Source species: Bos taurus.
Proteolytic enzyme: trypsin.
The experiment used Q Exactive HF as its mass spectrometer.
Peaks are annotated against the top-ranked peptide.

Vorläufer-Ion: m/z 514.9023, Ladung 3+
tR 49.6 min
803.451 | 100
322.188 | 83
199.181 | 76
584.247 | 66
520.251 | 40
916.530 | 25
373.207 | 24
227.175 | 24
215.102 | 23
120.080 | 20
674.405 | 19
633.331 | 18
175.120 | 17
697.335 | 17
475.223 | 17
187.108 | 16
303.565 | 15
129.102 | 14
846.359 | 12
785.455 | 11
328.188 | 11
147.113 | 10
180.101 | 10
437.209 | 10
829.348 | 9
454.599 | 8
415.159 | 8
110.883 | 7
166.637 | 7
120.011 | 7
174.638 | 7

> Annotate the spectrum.
imm(F) at 120.080, y1 at 175.120, a2 at 187.108, b2 at 215.102, y2 at 322.188, b3 at 328.188, y3 at 437.209, b4 at 475.223, y4-CH4SO at 520.251, y4 at 584.247, y5 at 697.335, b7-NH3 at 829.348, b7 at 846.359

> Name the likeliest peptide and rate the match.
VDIM[+15.9949]ENQIM[+15.9949]DFR
Certainty: very strong

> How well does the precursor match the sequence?
The mass error is -0.2 ppm, as the calculated m/z is 514.9024.